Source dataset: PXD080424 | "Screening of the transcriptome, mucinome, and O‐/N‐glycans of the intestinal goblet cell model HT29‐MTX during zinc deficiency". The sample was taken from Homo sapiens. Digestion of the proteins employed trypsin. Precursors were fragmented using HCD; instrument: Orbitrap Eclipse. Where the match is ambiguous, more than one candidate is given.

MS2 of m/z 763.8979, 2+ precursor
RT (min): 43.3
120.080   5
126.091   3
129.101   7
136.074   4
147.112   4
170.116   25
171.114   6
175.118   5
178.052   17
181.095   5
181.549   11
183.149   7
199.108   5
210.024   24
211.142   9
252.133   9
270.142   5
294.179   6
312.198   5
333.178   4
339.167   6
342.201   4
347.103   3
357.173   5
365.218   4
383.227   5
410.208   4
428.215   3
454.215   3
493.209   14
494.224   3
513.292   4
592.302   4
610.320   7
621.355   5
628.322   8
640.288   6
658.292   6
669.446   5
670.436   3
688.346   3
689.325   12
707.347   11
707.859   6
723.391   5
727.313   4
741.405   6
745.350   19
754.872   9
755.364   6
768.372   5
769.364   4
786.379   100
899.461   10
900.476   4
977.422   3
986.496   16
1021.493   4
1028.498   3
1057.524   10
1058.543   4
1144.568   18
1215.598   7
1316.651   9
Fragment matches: 147.112 = y1; 333.178 = y3; 493.209 = y4; 689.325 = y6; 786.379 = y7; 899.461 = y8; 986.496 = y9; 1057.524 = y10; 1144.568 = y11; 1215.598 = y12; 1316.651 = y13; 707.347 = y14^2; 211.142 = b2; 383.227 = b4; 628.322 = b7; 741.405 = b8; 129.101 = y1-H2O; 768.372 = y7-H2O; 769.364 = y7-NH3; 294.179 = b3-H2O; 365.218 = b4-H2O; 610.320 = b7-H2O; 723.391 = b8-H2O; 183.149 = a2; 171.114 = int. PT-CO; 181.095 = int. PT-H2O; 199.108 = int. PT; 252.133 = int. PTA-H2O; 270.142 = int. PTA; 347.103 = int. C(cam)GE; 357.173 = int. PTAS
Sequence: LPTASASLPPVC(cam)GEK 0.99
Monoisotopic mass: 1525.7810 Da
Bond coverage: 12 of 14
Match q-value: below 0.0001
Stretches of unproven order: P10-V11, G13-E14